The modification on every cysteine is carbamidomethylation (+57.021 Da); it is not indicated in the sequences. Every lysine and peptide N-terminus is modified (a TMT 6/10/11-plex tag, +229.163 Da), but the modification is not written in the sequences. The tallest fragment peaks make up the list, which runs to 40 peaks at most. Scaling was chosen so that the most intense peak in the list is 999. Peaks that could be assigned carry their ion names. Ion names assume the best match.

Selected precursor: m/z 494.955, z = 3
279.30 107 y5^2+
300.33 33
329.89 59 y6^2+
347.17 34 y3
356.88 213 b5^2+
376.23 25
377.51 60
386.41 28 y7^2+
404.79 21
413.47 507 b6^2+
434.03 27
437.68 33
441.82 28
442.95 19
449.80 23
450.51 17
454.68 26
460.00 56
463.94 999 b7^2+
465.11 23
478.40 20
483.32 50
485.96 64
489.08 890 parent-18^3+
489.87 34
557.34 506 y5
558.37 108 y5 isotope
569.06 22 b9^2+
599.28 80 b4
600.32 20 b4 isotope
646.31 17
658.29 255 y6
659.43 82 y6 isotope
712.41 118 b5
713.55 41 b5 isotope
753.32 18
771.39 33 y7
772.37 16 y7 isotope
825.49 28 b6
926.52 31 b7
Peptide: SGPQILTPLGDR, 99%
PTMs: only the fixed ones
Calculated mass: 1481.8405 Da
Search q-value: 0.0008
From protein: NHS-like protein 3 (NHSL3, Q9P206)
Location: 587-598
Measured neutral mass: 1481.843 Da
Stretches of unproven order: S1-Q4, P8-L9, G10-R12

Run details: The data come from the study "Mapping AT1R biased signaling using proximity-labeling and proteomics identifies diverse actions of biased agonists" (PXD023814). The sample was obtained from Homo sapiens. Sample conditions: material: cells (streptavidin-enriched proximity-labeled proteins); genotype: doxycycline-inducible AT1R-APEX overexpression; extract: biotin-streptavidin enrichment; method: TMT multiplexed labeling, Orbitrap. Enzyme: trypsin. Fragmentation type: CID. MS2 resolution: low (0.5 m/z tolerance).